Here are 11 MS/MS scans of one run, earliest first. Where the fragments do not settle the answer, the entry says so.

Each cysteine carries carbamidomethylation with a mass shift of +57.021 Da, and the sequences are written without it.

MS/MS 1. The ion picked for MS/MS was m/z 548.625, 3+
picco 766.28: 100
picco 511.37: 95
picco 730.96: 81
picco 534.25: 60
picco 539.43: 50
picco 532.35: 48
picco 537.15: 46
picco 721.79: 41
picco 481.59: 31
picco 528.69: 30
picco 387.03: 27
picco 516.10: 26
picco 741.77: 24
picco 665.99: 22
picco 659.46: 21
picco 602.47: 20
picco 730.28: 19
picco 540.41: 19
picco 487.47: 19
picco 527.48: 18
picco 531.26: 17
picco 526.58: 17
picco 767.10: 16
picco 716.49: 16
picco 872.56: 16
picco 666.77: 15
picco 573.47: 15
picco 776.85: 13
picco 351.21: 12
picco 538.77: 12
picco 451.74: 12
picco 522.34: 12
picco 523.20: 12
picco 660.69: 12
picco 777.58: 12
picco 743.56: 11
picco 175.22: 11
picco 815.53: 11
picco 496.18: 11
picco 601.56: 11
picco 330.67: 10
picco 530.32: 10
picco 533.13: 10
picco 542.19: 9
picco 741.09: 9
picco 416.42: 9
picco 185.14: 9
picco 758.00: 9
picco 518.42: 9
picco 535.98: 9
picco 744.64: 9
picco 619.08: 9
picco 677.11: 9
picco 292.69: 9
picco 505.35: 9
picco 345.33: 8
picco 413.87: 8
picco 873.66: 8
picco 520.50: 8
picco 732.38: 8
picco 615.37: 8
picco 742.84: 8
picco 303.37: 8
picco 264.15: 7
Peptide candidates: no reliable match

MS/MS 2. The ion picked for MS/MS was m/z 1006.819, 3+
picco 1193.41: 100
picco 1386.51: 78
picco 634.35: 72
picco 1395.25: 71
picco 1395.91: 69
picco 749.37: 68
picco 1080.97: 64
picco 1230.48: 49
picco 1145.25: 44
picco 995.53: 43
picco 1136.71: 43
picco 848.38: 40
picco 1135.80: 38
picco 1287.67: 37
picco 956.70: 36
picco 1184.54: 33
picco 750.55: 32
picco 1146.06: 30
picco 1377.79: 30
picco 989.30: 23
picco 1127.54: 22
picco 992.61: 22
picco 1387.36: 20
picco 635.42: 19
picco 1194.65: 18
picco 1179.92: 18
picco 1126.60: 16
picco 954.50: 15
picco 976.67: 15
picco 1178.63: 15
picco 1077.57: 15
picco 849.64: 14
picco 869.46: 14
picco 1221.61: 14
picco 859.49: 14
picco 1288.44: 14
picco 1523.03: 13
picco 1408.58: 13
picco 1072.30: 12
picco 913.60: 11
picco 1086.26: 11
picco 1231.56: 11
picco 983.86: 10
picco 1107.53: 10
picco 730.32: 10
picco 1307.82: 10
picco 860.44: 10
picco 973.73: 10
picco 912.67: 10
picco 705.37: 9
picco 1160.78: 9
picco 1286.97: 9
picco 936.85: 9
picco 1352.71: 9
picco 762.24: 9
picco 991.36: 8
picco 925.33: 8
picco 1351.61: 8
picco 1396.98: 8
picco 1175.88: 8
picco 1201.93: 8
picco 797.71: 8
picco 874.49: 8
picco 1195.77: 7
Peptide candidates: none found

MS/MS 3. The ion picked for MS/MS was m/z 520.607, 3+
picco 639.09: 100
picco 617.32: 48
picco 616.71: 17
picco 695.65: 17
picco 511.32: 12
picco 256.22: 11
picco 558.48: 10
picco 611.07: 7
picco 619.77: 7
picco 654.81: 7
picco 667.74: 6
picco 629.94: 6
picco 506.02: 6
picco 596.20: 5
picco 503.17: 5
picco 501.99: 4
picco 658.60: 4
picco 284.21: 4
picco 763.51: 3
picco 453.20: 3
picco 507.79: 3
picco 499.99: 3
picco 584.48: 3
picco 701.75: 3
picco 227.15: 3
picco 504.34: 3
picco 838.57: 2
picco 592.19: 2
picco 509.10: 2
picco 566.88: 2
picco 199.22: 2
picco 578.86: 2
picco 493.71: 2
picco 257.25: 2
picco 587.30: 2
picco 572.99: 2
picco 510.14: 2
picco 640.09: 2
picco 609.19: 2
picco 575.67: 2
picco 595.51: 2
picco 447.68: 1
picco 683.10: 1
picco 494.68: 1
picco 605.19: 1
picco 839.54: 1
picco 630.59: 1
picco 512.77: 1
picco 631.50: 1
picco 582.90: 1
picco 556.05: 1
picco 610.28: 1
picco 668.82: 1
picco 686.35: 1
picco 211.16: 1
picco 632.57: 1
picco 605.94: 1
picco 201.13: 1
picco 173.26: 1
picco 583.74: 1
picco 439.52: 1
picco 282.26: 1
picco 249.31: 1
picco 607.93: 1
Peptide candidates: no confident match

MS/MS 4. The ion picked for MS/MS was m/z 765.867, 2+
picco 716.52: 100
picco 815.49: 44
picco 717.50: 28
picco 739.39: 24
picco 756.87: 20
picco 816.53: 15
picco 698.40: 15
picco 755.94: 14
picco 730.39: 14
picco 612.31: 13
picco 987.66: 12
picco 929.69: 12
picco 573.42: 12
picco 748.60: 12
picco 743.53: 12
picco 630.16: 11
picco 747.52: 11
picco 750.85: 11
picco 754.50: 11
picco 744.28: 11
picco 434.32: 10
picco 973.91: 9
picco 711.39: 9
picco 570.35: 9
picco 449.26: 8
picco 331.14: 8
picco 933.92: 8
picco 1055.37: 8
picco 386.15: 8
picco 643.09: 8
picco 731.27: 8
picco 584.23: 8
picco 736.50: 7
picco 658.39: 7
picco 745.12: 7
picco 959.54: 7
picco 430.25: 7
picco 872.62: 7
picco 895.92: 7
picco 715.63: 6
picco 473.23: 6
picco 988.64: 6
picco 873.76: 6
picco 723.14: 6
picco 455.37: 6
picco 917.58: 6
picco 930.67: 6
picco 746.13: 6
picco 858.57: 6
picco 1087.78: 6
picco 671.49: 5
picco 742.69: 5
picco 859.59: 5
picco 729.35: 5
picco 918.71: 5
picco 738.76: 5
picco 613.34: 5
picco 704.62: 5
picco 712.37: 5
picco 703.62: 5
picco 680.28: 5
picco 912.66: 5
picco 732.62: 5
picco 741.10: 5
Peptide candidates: unknown

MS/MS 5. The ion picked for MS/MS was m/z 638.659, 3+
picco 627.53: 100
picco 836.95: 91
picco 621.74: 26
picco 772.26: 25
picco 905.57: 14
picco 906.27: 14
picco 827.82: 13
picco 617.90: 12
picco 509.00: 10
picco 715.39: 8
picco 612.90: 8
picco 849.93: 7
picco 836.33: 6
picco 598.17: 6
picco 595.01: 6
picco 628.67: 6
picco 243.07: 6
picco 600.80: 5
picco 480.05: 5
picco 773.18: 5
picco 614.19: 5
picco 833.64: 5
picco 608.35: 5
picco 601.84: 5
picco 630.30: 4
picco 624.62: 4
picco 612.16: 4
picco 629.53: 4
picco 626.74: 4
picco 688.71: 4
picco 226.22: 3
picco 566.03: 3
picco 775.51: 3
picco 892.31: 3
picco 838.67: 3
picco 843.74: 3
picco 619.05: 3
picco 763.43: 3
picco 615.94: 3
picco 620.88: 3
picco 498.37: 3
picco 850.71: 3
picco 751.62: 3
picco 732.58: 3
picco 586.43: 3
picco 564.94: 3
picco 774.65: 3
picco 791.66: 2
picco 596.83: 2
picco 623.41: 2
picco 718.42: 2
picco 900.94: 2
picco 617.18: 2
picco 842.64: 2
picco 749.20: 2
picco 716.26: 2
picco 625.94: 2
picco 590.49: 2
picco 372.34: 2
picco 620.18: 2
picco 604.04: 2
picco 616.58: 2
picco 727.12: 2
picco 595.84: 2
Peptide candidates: no reliable match

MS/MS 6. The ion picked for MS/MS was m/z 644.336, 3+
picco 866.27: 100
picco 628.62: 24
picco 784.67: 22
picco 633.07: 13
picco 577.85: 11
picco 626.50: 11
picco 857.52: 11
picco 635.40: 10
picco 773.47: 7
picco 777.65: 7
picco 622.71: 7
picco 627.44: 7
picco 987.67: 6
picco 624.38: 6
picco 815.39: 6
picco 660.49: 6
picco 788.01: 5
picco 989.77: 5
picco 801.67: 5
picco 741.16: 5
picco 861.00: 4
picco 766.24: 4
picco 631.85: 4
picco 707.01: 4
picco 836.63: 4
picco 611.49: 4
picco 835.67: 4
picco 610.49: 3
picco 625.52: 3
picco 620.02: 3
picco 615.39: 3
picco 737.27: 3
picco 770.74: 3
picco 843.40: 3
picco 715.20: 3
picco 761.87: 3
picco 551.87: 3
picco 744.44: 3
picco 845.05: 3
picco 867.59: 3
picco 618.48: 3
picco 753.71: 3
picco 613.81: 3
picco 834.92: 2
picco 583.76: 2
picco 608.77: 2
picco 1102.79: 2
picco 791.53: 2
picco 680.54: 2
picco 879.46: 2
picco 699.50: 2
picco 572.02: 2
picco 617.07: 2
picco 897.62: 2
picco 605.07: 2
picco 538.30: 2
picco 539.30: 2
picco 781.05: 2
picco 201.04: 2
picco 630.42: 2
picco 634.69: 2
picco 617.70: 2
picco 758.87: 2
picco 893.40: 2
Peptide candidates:
1. SLYSSNIYKEAWDKVK (0.85)
Modified residues: none
Intensity explained: 47%
Bond coverage: 5 of 15
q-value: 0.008
Peak assignments: {"b_2": 201.04, "b_5": 538.30, "y_14+++": 577.85, "b_11++": 628.62, "b_6-NH3": 635.40, "y_13++": 784.67, "b_14++": 843.40, "y_7-H2O or y_14-NH3++": 857.52, "y_14++": 866.27}

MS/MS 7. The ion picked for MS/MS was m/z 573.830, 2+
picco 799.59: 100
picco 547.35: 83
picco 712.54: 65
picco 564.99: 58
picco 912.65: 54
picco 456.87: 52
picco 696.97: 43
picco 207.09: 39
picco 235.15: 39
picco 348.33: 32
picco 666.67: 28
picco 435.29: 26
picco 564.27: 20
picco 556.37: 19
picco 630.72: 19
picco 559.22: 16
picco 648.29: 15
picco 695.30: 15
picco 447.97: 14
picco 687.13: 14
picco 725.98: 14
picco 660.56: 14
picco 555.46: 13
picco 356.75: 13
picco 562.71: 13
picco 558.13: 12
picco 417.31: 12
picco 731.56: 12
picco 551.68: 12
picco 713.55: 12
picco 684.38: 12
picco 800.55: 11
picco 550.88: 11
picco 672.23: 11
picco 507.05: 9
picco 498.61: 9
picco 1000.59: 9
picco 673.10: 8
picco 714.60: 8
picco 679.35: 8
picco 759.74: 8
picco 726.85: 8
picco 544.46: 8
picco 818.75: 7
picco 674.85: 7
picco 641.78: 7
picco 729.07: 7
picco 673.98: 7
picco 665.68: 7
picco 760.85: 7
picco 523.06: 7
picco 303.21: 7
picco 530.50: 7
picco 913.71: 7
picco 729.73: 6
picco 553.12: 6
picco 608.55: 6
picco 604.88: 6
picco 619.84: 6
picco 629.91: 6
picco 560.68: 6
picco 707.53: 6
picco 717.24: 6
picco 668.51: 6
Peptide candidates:
1. SFLSPNQILK (0.75)
Peak assignments: {"a_2": 207.09, "b_2": 235.15, "b_3": 348.33, "y_6++": 356.75, "b_4-H2O": 417.31, "b_4": 435.29, "y_8-H2O++": 447.97, "y_8++": 456.87, "y_9++": 530.50, "p-H2O++": 564.99, "y_6": 712.54, "y_6 13C": 713.55, "y_7": 799.59, "y_7 13C": 800.55, "y_8": 912.65, "y_8 13C": 913.71, "b_9": 1000.59}

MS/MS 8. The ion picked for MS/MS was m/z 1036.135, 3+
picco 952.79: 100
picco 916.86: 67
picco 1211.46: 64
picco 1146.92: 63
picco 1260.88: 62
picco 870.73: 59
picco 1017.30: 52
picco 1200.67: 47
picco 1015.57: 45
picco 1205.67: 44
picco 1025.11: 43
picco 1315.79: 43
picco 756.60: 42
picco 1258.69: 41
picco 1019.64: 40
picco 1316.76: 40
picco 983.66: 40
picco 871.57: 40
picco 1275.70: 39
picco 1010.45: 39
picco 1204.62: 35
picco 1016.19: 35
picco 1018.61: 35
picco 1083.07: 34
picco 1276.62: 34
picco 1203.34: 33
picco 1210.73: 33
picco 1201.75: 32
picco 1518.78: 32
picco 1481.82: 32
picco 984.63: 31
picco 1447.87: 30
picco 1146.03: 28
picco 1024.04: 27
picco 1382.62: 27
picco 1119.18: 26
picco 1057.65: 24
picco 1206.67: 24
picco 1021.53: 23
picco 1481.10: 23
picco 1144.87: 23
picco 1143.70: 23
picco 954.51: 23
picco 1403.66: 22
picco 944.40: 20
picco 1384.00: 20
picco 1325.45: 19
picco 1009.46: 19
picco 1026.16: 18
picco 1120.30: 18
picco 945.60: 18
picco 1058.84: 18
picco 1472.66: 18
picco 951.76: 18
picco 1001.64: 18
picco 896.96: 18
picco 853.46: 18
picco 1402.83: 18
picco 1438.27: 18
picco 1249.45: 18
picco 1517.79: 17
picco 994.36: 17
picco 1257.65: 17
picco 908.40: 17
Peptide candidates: unassigned

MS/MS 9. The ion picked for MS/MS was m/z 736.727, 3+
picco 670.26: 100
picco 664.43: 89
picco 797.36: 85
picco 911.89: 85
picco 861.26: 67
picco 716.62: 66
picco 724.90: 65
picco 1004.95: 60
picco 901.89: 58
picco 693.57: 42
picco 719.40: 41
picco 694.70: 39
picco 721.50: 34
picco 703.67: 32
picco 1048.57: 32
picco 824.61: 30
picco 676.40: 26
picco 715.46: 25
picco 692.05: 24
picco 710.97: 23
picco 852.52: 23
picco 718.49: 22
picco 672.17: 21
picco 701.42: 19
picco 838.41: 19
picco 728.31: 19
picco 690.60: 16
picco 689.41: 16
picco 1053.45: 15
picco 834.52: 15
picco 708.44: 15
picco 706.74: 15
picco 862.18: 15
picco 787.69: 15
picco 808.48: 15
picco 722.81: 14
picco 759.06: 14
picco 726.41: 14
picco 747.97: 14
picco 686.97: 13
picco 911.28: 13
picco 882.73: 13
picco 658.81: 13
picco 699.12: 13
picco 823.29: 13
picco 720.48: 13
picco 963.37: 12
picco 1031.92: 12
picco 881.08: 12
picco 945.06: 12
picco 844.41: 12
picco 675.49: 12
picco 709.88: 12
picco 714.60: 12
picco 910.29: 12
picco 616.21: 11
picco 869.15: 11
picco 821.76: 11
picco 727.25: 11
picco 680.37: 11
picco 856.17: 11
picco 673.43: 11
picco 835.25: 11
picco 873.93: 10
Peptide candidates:
1. LSWTQVSNEVQALNYKVTK (0.60)
Peak assignments: {"b_5": 616.21, "y_17+++": 670.26, "b_6": 715.46, "y_14++": 797.36, "y_15++": 861.26, "y_16++": 911.89, "y_17++": 1004.95}

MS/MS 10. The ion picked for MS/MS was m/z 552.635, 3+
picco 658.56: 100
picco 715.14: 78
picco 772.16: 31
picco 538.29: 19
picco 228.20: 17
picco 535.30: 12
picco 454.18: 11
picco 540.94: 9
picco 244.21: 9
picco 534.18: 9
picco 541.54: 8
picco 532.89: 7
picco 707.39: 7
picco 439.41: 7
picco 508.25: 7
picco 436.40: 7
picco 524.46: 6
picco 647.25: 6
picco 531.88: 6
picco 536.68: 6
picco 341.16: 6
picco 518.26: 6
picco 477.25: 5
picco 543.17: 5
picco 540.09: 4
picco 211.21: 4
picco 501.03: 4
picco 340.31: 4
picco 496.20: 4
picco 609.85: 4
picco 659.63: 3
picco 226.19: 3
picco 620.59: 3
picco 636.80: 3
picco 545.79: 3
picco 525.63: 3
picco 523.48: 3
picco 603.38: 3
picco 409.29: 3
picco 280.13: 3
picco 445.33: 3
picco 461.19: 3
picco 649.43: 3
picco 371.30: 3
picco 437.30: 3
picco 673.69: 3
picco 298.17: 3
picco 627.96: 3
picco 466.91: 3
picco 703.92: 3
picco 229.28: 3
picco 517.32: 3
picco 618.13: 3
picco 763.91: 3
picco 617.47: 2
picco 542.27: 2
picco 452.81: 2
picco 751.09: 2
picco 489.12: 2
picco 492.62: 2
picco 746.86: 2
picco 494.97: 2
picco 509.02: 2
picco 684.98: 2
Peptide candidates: no reliable match

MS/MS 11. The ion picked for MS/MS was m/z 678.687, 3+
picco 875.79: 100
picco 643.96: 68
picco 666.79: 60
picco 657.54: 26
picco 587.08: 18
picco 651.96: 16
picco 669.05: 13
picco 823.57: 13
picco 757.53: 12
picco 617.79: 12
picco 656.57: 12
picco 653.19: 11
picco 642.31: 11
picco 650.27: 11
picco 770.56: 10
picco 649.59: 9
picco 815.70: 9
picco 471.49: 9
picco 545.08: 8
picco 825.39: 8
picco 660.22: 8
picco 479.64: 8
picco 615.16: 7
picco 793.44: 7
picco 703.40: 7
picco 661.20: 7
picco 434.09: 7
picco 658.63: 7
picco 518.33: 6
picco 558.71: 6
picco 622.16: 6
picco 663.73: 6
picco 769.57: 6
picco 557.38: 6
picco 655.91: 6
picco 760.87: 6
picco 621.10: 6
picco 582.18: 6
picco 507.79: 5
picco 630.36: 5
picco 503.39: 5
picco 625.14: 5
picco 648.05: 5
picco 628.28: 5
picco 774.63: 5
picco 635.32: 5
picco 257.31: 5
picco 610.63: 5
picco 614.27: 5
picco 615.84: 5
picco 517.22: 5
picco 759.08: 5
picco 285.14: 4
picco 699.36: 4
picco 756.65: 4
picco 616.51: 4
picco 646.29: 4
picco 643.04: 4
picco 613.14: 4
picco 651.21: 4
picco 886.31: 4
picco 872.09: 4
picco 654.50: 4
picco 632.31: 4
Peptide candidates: unknown

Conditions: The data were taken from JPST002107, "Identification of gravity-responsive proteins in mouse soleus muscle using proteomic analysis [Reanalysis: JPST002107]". Organism: Mus musculus. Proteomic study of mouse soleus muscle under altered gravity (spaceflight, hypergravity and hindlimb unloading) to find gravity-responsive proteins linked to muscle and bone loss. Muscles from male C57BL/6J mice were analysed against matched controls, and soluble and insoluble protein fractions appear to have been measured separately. Sample conditions: strain: C57BL/6J; material: soleus muscle; treatment: hindlimb unloading. Proteolytic enzyme: trypsin. Data acquired on LTQ Orbitrap Elite. Fragment tolerance: 0.5 m/z.